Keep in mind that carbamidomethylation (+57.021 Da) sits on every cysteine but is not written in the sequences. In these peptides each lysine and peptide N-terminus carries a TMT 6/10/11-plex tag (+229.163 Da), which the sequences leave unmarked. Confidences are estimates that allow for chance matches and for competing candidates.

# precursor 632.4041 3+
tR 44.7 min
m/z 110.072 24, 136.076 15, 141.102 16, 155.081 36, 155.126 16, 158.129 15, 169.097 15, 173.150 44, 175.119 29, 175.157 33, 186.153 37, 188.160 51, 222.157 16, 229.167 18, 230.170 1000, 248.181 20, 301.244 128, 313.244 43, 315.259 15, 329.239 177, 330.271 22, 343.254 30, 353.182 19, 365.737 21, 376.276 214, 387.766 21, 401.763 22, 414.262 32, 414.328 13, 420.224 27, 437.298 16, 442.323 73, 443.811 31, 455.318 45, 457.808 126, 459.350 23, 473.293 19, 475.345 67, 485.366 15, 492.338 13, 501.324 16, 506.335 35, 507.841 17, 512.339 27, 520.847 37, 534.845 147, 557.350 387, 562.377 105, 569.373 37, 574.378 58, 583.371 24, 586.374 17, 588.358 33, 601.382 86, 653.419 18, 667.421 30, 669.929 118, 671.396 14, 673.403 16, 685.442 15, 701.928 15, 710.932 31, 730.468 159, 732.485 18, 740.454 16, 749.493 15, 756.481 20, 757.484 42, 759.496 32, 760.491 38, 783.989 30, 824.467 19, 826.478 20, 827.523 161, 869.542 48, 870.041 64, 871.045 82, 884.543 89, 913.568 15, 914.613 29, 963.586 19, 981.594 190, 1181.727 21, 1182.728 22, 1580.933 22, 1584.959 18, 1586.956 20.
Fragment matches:
- 141.102: int PA-28
- 155.081: int PG
- 169.097: int PA
- 230.170: intact tag
- 301.244: a1
- 329.239: b1
- 353.182: int PPAS
- 365.737: y5^2
- 376.276: y1
- 414.262: y6^2
- 414.328: a2
- 420.224: int PGPPA
- 442.323: b2
- 455.318: int KP
- 457.808: b4^2
- 473.293: int DK
- 475.345: y2
- 506.335: b5^2
- 512.339: int KPG
- 534.845: b6^2
- 557.350: b3
- 562.377: y3
- 583.371: b7^2
- 586.374: int LDK
- 667.421: b9^2
- 669.929: y9^2
- 701.928: b10-18^2
- 710.932: b10^2
- 730.468: y5
- 783.989: y11^2
- 827.523: y6
- 884.543: y7
- 914.613: b4
- 963.586: y8-18
- 981.594: y8
Call: VLDKPGPPASVK
Est. probability: 0.99
Theoretical neutral mass: 1894.1860 Da | Mass error: +2.3 ppm | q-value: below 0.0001 | Protein: Titin (Ttn, A2ASS6) | Organism: Mus musculus | Measured neutral mass: 1894.190 Da | Stretches of unproven order: P8-A9

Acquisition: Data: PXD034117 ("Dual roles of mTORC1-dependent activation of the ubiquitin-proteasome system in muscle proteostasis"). Taxon: Mus musculus. The sample: material: skeletal muscle. The peptides come from proteins digested with trypsin. For these measurements the instrument was Q Exactive HF.